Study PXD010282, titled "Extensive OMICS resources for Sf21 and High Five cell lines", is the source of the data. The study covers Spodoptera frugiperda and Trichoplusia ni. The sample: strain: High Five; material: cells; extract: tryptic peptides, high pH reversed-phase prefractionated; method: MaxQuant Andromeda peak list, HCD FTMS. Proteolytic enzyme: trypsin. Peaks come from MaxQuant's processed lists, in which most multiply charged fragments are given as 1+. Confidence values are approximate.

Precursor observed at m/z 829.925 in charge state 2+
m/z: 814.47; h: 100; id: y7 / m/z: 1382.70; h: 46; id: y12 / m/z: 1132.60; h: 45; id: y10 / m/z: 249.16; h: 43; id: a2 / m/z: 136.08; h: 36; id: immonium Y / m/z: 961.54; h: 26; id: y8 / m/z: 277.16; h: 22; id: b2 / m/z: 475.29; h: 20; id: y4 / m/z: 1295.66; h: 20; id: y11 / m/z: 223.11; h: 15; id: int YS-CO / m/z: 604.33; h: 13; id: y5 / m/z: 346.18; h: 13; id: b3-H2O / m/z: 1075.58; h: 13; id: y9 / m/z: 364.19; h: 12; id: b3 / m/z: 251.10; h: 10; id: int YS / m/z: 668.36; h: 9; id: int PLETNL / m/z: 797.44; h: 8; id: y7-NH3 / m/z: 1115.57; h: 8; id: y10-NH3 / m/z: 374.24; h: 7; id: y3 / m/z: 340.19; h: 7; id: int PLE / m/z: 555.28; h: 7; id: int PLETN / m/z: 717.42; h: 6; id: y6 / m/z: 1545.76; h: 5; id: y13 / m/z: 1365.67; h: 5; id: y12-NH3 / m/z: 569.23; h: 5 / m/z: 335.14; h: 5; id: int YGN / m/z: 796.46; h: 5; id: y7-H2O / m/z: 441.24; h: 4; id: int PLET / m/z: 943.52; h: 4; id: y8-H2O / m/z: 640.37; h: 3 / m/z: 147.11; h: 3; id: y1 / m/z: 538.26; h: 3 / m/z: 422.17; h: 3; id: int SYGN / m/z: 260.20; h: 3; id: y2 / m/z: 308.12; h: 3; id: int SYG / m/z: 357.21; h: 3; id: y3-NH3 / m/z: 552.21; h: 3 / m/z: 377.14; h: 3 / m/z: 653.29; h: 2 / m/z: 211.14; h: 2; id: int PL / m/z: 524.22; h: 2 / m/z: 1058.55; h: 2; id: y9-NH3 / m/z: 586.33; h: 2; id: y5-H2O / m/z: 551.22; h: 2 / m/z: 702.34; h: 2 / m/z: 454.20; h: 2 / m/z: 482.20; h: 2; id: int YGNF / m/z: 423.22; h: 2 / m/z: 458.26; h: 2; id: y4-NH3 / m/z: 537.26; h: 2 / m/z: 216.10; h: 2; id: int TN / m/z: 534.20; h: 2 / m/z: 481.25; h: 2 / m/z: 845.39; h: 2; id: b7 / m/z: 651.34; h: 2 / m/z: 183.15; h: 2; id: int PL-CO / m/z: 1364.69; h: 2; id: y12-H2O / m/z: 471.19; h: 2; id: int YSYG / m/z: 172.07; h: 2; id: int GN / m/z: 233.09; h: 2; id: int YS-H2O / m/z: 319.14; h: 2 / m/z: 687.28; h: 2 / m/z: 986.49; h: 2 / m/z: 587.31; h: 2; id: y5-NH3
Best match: IYSYGNFPLETNLK
Estimated confidence: 99%
Chemical formula: C78H115N17O23
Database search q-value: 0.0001
Precursor neutral mass: 1657.835 Da
Order taken from the database: none